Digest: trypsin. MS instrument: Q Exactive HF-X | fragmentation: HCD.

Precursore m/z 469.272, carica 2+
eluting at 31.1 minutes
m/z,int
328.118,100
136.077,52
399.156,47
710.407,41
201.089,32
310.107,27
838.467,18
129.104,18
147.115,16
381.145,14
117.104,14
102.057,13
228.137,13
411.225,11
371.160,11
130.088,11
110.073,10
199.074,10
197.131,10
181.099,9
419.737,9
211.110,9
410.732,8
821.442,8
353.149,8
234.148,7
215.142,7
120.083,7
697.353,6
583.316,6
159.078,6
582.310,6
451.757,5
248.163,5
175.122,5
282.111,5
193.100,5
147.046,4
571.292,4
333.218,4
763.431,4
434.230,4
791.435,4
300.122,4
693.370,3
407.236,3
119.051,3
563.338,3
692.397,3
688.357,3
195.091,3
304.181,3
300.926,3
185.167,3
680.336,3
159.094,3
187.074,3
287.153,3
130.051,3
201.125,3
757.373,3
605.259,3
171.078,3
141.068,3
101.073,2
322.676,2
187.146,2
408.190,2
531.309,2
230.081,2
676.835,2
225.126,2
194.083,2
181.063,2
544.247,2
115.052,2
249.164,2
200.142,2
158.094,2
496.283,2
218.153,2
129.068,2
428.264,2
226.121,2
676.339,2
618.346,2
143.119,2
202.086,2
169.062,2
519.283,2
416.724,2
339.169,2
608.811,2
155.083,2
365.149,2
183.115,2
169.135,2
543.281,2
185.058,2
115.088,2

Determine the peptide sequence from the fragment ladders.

Precursor at m/z 469.272 and 2+, hence neutral mass 936.529 Da.

y ions, from the C-terminus, starting at water plus a proton (19.018):
y1 147.115: +128.097 = K
y3 407.236: +260.121 = tentatively L/I + M(+15.99), or P + Y, order unknown
y4 563.338: +156.102 = R
y5 710.407: +147.069 = F
y6 838.467: +128.060 = Q
Final y -> MH+: 99.07 = V

We read the b series from the N-terminus, starting from a proton (1.007):
b2 228.137: +227.130 = tentatively A + R, or L/I + N, or Q + V, order unknown
b4 531.309: +303.172 = tentatively F + R, order unknown
b6 791.435: +260.126 = tentatively L/I + M(+15.99), or P + Y, order unknown
From: last b ion; to: whole peptide (MH+ - H2O); difference: 128.09 = K

Sequence with mass gaps: VQFR{260.126}K.

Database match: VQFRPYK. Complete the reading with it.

260.126 Da is PY, whose residues add up to 260.116.
Calculated mass 936.518 Da; observed 936.529 Da.

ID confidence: secure, 99%
Assigned peaks:
imm(Q): 101.073
imm(F): 120.083
y1-H2O: 129.104
y1-NH3: 130.088
imm(Y): 136.077
y1: 147.115
a2: 200.142
b2-NH3: 211.110
b2: 228.137
y3: 407.236
y6-NH3++: 411.225
y6++: 419.737
b4: 531.309
y4: 563.338
y5: 710.407
a6: 763.431
b6: 791.435
y6-NH3: 821.442
y6: 838.467